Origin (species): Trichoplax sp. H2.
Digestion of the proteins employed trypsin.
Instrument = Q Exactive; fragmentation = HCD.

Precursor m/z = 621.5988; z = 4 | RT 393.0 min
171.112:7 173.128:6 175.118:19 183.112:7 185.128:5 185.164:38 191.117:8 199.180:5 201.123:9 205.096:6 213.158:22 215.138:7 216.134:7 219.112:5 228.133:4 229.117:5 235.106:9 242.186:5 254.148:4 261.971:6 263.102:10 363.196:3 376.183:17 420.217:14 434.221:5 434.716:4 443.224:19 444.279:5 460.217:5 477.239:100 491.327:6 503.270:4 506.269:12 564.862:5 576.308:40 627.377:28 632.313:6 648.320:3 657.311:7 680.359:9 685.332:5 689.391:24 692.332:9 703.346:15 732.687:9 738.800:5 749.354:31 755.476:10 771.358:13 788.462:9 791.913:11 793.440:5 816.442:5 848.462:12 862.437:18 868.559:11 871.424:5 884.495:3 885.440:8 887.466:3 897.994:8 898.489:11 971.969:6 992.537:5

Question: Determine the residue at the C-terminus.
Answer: It is arginine (R).

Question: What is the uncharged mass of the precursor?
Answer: 2482.366 Da = 4 × (m/z − 1.00728).

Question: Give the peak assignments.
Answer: 175.12: y1 +R | 363.20: y3 +ST | 420.22: y4 +G | 477.24: y5 +G | 576.31: y6 +V | 689.39: y7 +L | 788.46: y8 +V | 793.44: y15++ | 213.16: b2 +VL | 657.31: b6 | 898.49: b8 +LK | 791.91: b14++ | 848.46: b15++ +I | 897.99: b16++ +V | 460.22: y5-NH3 | 185.16: a2 | 242.19: LK internal

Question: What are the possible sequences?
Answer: VLEDAELKKGEIQEIVLVGGSTR
Certainty: 99%

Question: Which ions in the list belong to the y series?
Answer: y1, y3, y4, y5, y6, y7, y8 and y15.

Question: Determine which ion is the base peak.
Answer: The annotation at m/z 477.239 is y5, which stands for the last 5 residues (GGSTR), charge 1+.

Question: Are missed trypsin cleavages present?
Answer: Yes; the enzyme missed 2, after K8 and K9.